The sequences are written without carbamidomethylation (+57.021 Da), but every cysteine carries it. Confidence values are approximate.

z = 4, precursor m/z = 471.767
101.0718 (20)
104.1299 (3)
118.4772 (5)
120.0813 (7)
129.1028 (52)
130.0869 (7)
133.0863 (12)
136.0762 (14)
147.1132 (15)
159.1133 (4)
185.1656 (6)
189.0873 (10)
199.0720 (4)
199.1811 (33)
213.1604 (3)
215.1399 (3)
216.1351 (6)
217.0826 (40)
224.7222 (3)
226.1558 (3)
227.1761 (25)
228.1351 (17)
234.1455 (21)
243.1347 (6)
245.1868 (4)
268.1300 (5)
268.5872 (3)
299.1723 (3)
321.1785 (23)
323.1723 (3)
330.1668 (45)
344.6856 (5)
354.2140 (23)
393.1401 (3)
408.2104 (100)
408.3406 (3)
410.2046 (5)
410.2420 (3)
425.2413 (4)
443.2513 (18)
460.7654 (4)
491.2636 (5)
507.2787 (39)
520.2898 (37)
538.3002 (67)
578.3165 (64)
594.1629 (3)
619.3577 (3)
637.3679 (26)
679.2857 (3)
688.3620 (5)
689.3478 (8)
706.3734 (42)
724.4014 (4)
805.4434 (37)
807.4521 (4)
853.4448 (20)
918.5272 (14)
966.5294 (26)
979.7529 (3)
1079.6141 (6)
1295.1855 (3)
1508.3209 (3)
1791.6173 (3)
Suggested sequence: KPAGPSVSELIVQAVSSSK (prob. 99%)
PTMs: none
Molecular formula: C82H142N22O28
Backbone bonds with an ion: 15 of 18
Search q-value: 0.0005
Protein match: Histone H1.1 (H1-1, P43275)
Location: 36-54
Protein's organism: Mus musculus
Precursor neutral mass: 1883.039 Da
Residues whose order the peaks leave open: K1-P2, A3-G4, P5-S6
Assigned peaks: 408.2104 is y(4); 538.3002 is b(6); 578.3165 is y(6); 129.1028 is y(1)-H2O; 330.1668 is internal-SEL; 706.3734 is y(7); 217.0826 is internal-SE; 507.2787 is y(5); 805.4434 is y(8); 520.2898 is b(6)-H2O; 199.1811 is internal-LI-CO; 637.3679 is b(7); 966.5294 is b(10); 227.1761 is internal-LI; 321.1785 is y(3); 354.2140 is b(4); 234.1455 is y(2); 101.0718 is Imm-Q; 853.4448 is b(9); 443.2513 is internal-SELI; 228.1351 is internal-VQ; 147.1132 is y(1); 918.5272 is y(9); 189.0873 is internal-SE-CO; 689.3478 is y(7)-NH3; 130.0869 is y(1)-NH3; 243.1347 is internal-EL; 185.1656 is internal-IV-CO; 216.1351 is y(2)-H2O; 1079.6141 is b(11); 410.2046 is internal-PAGPS; 688.3620 is y(7)-H2O; 344.6856 is y(7)-H2O++; 724.4014 is b(8); 199.0720 is internal-SE-H2O; 619.3577 is b(7)-H2O; 323.1723 is internal-PAGP; 213.1604 is internal-IV; 226.1558 is b(2); 215.1399 is internal-EL-CO; 299.1723 is internal-VQA

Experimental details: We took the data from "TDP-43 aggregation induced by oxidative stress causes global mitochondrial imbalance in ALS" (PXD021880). The biological source of the sample is Mus musculus. Peptides were produced with trypsin as the protease. Instrument: Q Exactive HF. Fragments with a clear isotope pattern were recalculated as singly charged ions.